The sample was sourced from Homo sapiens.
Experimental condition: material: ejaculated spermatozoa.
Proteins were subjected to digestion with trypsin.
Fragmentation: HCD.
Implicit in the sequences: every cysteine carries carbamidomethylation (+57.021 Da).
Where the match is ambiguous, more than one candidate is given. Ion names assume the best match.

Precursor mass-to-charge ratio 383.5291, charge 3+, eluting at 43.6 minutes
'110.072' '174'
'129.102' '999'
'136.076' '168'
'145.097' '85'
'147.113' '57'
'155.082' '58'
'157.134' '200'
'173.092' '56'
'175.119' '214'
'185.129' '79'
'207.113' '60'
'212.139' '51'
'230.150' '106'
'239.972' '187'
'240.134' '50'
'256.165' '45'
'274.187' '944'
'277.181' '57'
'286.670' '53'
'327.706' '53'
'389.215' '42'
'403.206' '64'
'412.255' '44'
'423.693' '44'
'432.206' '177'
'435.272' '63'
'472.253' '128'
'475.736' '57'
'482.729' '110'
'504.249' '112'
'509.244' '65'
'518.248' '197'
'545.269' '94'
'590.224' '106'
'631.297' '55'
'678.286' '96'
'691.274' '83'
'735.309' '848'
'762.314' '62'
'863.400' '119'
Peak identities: 145.097 = internal AT-CO, 155.082 = internal AT-H2O, 157.134 = a2, 173.092 = internal AT, 175.119 = y1, 185.129 = b2, 212.139 = internal TK-H2O, 230.150 = internal TK, 274.187 = y2, 389.215 = y3, 423.693 = y7-NH3(2+), 432.206 = y7(2+), 482.729 = y8(2+), 509.244 = y9-H2O(2+), 678.286 = y5, 735.309 = y6, 863.400 = y7
Matches:
  LATKGCEDVR | 99%
Modified residues: only the fixed ones | Molecular formula: C46H81N15O17S